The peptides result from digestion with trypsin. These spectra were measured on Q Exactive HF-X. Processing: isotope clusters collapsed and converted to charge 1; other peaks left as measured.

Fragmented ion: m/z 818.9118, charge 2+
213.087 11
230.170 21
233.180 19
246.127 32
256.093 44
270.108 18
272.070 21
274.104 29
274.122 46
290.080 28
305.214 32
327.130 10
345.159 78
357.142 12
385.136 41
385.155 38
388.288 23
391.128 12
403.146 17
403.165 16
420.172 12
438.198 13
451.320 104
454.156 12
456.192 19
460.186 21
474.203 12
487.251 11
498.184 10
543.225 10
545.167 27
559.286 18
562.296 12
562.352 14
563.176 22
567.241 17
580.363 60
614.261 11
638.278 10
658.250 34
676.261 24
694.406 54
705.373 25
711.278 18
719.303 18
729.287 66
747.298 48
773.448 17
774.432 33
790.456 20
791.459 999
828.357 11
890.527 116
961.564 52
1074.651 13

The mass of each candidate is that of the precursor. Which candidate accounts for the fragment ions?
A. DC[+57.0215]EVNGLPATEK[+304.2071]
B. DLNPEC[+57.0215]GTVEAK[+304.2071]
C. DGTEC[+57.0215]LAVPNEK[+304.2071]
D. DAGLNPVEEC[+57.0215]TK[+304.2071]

Answer: C
Matched b and y ion counts: 2 for A, 2 for B, 12 for C and 1 for D.

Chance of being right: 99%
Peaks accounted for:
  791.459 y4
  890.527 y5
  451.320 y1
  345.159 internal C[+57.0215]LA
  729.287 b7-H2O
  580.363 y2
  694.406 y3
  961.564 y6
  747.298 b7
  274.122 internal C[+57.0215]L
  256.093 b3-H2O
  385.136 b4-H2O
  385.155 internal EC[+57.0215]L-H2O
  658.250 b6-H2O
  774.432 y4-NH3
  305.214 cleaved tag
  246.127 internal C[+57.0215]L-CO
  274.104 b3
  290.080 internal EC[+57.0215]
  545.167 b5-H2O
  676.261 b6
  563.176 b5
  272.070 internal EC[+57.0215]-H2O
  719.303 a7
  403.146 b4
  773.448 y4-H2O
  403.165 internal EC[+57.0215]L
  562.352 y2-H2O
  1074.651 y7
  474.203 internal EC[+57.0215]LA
  391.128 internal TEC[+57.0215]
  828.357 b8-H2O